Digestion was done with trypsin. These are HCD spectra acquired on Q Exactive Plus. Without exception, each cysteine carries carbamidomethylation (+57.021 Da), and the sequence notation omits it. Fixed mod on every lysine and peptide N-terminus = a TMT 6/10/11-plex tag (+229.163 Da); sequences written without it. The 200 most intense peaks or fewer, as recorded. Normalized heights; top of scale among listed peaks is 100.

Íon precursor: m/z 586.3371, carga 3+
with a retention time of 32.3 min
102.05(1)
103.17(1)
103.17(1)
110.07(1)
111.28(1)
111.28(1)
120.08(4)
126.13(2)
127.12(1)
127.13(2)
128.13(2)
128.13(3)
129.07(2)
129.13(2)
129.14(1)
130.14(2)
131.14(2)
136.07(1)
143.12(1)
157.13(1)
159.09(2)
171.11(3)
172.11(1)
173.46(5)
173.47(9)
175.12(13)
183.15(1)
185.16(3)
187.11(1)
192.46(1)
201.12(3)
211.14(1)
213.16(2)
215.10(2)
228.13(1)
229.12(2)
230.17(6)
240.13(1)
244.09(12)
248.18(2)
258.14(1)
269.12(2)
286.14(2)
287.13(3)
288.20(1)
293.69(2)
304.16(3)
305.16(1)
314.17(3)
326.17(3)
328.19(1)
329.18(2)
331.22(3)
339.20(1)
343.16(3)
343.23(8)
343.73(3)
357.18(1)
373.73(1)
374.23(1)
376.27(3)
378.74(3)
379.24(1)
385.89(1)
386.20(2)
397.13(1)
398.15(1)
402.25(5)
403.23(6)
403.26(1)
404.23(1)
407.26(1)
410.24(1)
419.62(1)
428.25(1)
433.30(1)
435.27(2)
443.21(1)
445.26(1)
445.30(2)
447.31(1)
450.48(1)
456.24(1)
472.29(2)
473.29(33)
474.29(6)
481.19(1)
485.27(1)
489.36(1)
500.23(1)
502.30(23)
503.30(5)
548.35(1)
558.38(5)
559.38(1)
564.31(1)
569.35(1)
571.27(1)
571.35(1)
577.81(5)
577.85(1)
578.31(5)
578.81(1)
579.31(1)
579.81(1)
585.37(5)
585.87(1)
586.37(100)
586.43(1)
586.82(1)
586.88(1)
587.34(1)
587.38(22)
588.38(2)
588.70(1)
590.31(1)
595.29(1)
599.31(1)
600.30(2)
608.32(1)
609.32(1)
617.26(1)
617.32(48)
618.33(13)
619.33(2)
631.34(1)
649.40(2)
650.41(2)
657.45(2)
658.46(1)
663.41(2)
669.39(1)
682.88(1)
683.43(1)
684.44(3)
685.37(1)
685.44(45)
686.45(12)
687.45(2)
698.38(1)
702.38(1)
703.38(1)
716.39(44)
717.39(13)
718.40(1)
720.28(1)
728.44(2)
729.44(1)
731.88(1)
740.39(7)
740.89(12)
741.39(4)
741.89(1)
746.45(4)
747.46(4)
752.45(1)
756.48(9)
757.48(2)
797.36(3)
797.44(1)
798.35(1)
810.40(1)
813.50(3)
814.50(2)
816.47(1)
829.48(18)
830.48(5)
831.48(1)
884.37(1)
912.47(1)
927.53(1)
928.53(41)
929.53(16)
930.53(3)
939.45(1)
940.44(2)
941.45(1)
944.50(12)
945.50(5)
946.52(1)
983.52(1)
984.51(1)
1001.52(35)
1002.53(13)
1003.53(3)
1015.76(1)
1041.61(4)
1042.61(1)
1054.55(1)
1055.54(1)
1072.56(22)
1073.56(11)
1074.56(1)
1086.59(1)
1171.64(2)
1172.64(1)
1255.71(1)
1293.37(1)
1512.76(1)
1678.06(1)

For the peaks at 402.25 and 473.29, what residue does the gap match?
The gap is 71.04, which matches alanine (A), residue mass 71.04.

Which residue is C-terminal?
That is arginine (R).

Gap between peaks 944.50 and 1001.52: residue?
The residue mass of glycine (G) is 57.02, which matches the gap of 57.02.

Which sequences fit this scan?
TAALVAGDLVDVVER [99%]

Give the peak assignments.
102.05 [immonium E] | 126.13 [reporter ion] | 127.12 [reporter ion] | 127.13 [reporter ion] | 128.13 [reporter ion] | 128.13 [reporter ion] | 129.07 [int AG] | 129.13 [reporter ion] | 129.14 [reporter ion] | 130.14 [reporter ion] | 131.14 [reporter ion] | 143.12 [int VA-CO] | 171.11 [int VA] | 175.12 [y1] | 185.16 [int LV-CO] | 187.11 [int VD-CO] | 201.12 [int DL-CO] | 213.16 [int LV] | 215.10 [int VD] | 228.13 [int VAG] | 229.12 [int DL] | 230.17 [tag ion] | 244.09 [int AGD] | 286.14 [int GDL] | 287.13 [y2-NH3] | 304.16 [y2] | 305.16 [y2 M+1] | 314.17 [int VDV] | 328.19 [int DLV] | 331.22 [b1] | 343.16 [int VAGD] | 357.18 [int AGDL] | 386.20 [y3-NH3] | 402.25 [b2] | 403.23 [y3] | 403.26 [b2 M+1] | 404.23 [y3 M+1] | 443.21 [int DLVD] | 445.30 [a3] | 473.29 [b3] | 474.29 [b3 M+1] | 485.27 [y4-NH3] | 502.30 [y4] | 503.30 [y4 M+1] | 577.81 [y11-NH3++] | 578.31 [y11-NH3++ M+1] | 578.81 [y11-NH3++ M+2] | 579.31 [y11-NH3++ M+3] | 599.31 [y5-H2O] | 600.30 [y5-NH3] | 617.32 [y5] | 618.33 [y5 M+1] | 619.33 [y5 M+2] | 657.45 [a5] | 658.46 [a5 M+1] | 685.44 [b5] | 686.45 [b5 M+1] | 687.45 [b5 M+2] | 698.38 [y6-H2O] | 716.39 [y6] | 717.39 [y6 M+1] | 718.40 [y6 M+2] | 756.48 [b6] | 757.48 [b6 M+1] | 813.50 [b7] | 829.48 [y7] | 830.48 [y7 M+1] | 831.48 [y7 M+2] | 928.53 [b8] | 929.53 [b8 M+1] | 930.53 [b8 M+2] | 944.50 [y8] | 945.50 [y8 M+1] | 983.52 [y9-H2O] | 984.51 [y9-H2O M+1] | 1001.52 [y9] | 1002.53 [y9 M+1] | 1003.53 [y9 M+2] | 1041.61 [b9] | 1042.61 [b9 M+1] | 1054.55 [y10-H2O] | 1055.54 [y10-NH3] | 1072.56 [y10] | 1073.56 [y10 M+1] | 1074.56 [y10 M+2] | 1171.64 [y11] | 1172.64 [y11 M+1] | 1255.71 [b11]

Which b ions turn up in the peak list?
b1, b2, b3, b5, b6, b7, b8, b9 and b11.

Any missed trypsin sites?
No missed sites.

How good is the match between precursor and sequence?
Error -2.2 ppm vs. calculated m/z 586.3384.